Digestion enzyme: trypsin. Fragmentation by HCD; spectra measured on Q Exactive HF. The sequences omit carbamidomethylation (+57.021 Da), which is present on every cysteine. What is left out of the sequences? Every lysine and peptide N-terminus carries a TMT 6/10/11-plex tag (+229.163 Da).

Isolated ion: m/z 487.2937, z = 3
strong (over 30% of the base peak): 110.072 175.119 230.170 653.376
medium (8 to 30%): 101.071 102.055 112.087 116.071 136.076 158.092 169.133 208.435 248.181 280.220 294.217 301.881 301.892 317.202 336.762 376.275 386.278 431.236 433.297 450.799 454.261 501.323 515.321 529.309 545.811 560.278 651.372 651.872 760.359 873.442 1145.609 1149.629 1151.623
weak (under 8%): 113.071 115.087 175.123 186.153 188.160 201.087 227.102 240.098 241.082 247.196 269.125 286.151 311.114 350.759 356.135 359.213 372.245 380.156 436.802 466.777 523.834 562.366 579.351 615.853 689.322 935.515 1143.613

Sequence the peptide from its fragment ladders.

In neutral form, the 3+ precursor at m/z 487.2937 has a mass of 1458.859 Da.

y-ion series, C-terminus onward, starting at 19.018 (water plus a proton):
y1 175.119: +156.101 = R
y3 431.236: +256.117 = a gap consistent with Q + Q
y4 560.278: +129.042 = E
y5 689.322: +129.044 = E
y6 760.359: +71.037 = A
y7 873.442: +113.083 = L/I
Spacing between the final y ion and MH+: 586.42 = K(+229.16) with the terminal +229.16

The steps fix KLAEE<256.117>R, where a mass stands for residues that they leave open. Each L may be isoleucine.

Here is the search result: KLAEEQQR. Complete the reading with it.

- QQ: calculated 256.117, observed 256.117
Total: 1458.856 Da calculated, 1458.859 Da from the precursor.

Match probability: 99%
Annotated peaks:
101.07 → Q immonium
102.06 → E immonium
112.09 → R-NH3 immonium
158.09 → y1-NH3
175.12 → y1
230.17 → whole tag
286.15 → y2-NH3
294.22 → b1++
350.76 → b2++
386.28 → b3++
431.24 → y3
450.80 → b4++
515.32 → b5++
560.28 → y4
579.35 → b6++
689.32 → y5
760.36 → y6
873.44 → y7